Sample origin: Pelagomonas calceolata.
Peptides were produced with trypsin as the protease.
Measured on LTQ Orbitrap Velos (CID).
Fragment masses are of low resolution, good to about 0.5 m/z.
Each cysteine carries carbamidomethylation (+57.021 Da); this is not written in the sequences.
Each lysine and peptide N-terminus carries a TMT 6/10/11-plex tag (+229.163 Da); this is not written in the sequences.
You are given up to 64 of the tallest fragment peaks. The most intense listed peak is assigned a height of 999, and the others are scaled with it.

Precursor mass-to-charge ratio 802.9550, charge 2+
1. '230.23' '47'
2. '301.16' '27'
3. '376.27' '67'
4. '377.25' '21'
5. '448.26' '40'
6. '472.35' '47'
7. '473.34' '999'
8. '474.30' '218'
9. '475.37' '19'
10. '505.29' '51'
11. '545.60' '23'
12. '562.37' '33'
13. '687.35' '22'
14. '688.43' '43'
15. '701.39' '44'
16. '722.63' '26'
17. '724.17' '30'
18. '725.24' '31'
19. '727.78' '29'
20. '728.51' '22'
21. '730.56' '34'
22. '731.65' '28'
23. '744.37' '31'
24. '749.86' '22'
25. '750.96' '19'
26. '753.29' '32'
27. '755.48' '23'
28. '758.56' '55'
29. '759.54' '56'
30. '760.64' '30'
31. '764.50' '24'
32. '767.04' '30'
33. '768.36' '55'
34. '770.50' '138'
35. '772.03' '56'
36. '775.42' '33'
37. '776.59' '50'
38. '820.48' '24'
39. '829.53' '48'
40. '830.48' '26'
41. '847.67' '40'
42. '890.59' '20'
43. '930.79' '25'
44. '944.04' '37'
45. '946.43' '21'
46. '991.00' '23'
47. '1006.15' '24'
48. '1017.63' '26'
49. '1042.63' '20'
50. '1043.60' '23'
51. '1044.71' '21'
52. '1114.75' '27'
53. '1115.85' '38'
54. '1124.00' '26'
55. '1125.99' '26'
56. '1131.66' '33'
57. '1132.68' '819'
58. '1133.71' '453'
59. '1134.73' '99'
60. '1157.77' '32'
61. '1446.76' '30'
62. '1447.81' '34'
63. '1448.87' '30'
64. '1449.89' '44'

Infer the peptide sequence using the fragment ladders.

For precursor m/z 802.9550 and charge 2+: neutral mass 1603.895 Da.

y series | from C-terminus | start H2O + H+ (19.018):
y1 376.27: +357.25 = K(+229.16)
y2 473.34: +97.07 = P
y? 776.59: +303.25 = perhaps F + R, or M(+15.99) + R (order unknown)
y? 847.67: +71.08 = A
y? 1043.60: +195.93 = perhaps P + V (order unknown)
y? 1157.77: +114.17 = possibly N, or G + G
Mass difference, last y ion to MH+: 447.13 = perhaps A + F, or A + M(+15.99), or M + S, after taking off the terminal +229.16 (order unknown)

The b series goes from the N-terminus, and its starting value is a proton (1.007):
b1 301.16: +300.15 = A with the terminal +229.16
b2 448.26: +147.10 = F
b3 505.29: +57.03 = G
b4 562.37: +57.08 = G
b? 1017.63: +455.26 = an open gap
b? 1132.68: +115.05 = D
What remains between the final b ion and the whole peptide (MH+, less water)? 454.21 = perhaps K(+229.16) + P (order unknown)

Joining the ladders at b 1017.63 and y 776.59: 188.31 = perhaps G + M, or S + T (order unknown)

Putting the steps together: AFGG<gap 195.93>A<gap 188.31>DPK. This is not a full sequence.

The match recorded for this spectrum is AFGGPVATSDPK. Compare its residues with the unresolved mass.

195.93: PV, 196.121 by calculation
188.31: TS, 188.080 by calculation
Its calculated mass is 1603.898 Da, and the precursor gives 1603.895.

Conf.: confident
Explained peaks: 301.16 (b1), 376.27 (y1), 377.25 (y1 M+1), 448.26 (b2), 473.34 (y2), 474.30 (y2 M+1), 505.29 (b3), 562.37 (b4), 759.54 (y5-NH3), 760.64 (y5-NH3 M+1), 776.59 (y5), 847.67 (y6), 1017.63 (b9), 1043.60 (y8), 1114.75 (b10-H2O), 1132.68 (b10), 1133.71 (b10 M+1), 1157.77 (y10)